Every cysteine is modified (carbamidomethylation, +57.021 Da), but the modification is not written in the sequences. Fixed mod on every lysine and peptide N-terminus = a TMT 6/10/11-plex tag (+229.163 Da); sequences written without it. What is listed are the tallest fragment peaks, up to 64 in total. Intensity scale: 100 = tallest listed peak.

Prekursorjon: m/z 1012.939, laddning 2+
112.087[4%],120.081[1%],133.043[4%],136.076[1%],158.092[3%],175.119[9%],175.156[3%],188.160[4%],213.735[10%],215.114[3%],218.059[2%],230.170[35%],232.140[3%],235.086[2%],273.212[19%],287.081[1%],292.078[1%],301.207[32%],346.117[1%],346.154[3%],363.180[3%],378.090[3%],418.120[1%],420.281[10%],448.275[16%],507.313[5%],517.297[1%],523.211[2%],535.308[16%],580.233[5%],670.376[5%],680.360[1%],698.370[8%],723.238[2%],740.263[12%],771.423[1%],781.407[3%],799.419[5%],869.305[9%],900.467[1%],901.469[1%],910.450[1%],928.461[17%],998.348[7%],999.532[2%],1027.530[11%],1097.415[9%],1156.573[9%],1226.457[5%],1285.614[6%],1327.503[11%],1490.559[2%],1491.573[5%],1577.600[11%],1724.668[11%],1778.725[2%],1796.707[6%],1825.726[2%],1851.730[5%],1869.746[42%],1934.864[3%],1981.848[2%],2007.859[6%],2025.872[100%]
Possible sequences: {"AFSYTEVEECGCMGR": "almost certain"}
Mods: only the fixed ones; Chemical formula: C81[13C]4H130N21[15N]O29S3; Monoisotopic mass: 2023.8641 Da; Matched intensity: 63%; Backbone bonds with an ion: 14 of 14; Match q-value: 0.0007; Protein's organism: Homo sapiens; Residues whose order the peaks leave open: none
Marked peaks:
* 112.087 = imm. R-NH3
* 120.081 = imm. F
* 133.043 = imm. C(cam)
* 136.076 = imm. Y
* 158.092 = y(1)-NH3
* 175.119 = y(1)
* 215.114 = y(2)-NH3
* 218.059 = int CG
* 230.170 = intact tag
* 232.140 = y(2)
* 273.212 = a(1)
* 292.078 = int CM
* 301.207 = b(1)
* 346.154 = y(3)-NH3
* 363.180 = y(3)
* 378.090 = int CGC
* 420.281 = a(2)
* 448.275 = b(2)
* 507.313 = a(3)
* 517.297 = b(3)-H2O
* 523.211 = y(4)
* 535.308 = b(3)
* 580.233 = y(5)
* 670.376 = a(4)
* 680.360 = b(4)-H2O
* 698.370 = b(4)
* 723.238 = y(6)-NH3
* 740.263 = y(6)
* 771.423 = a(5)
* 781.407 = b(5)-H2O
* 799.419 = b(5)
* 869.305 = y(7)
* 900.467 = a(6)
* 901.469 = a(6)+i
* 910.450 = b(6)-H2O
* 928.461 = b(6)
* 998.348 = y(8)
* 999.532 = a(7)
* 1027.530 = b(7)
* 1097.415 = y(9)
* 1156.573 = b(8)
* 1226.457 = y(10)
* 1285.614 = b(9)
* 1327.503 = y(11)
* 1490.559 = y(12)
* 1577.600 = y(13)
* 1724.668 = y(14)

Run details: Taxonomy: Homo sapiens. Sample conditions: material: esophageal biopsy; multiplexed: Barrett's esophagus, paired adjacent normal and non-Barrett's control biopsies. The proteins underwent trypsin digestion. The spectra were recorded on Q Exactive HF-X. Fragment peaks have been charge-reduced to 1+ wherever their charge could be determined.